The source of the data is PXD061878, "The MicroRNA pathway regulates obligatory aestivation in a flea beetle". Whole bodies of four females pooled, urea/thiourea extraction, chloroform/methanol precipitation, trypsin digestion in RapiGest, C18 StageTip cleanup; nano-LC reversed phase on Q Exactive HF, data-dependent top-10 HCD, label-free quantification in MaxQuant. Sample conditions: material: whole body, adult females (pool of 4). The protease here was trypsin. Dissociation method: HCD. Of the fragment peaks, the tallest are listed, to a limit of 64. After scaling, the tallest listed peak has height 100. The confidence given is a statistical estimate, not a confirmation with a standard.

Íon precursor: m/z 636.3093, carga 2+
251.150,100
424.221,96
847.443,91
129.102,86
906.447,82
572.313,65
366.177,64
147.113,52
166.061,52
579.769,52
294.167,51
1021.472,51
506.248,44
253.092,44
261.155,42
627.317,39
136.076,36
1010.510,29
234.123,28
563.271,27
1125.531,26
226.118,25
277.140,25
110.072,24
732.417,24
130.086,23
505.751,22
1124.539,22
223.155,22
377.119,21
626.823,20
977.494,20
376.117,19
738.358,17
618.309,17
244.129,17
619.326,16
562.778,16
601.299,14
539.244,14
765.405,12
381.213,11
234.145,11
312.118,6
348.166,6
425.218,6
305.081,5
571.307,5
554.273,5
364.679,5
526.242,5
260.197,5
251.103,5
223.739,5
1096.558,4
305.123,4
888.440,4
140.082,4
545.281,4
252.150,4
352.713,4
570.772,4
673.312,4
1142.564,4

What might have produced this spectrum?
IHDPAHGYFSK - very strong, 99%

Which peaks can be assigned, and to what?
110.07 -> immonium H; 129.10 -> y1-H2O; 130.09 -> y1-NH3; 136.08 -> immonium Y; 147.11 -> y1; 223.16 -> a2; 234.15 -> y2; 251.15 -> b2; 348.17 -> b3-H2O; 364.68 -> b7²⁺; 366.18 -> b3; 381.21 -> y3; 526.24 -> int. PAHGY; 579.77 -> y10²⁺; 601.30 -> y5; 673.31 -> int. PAHGYF; 738.36 -> y6; 888.44 -> y8-H2O; 906.45 -> y8; 1021.47 -> y9
Probable co-eluting peptide: HRPDLIDYNK, 2+, precursor 635.83. Ions: 261.16 -> y2; 294.17 -> b2; 424.22 -> y3; 506.25 -> b4; 539.24 -> y4; 732.42 -> b6; 847.44 -> b7; 977.49 -> y8; 1010.51 -> b8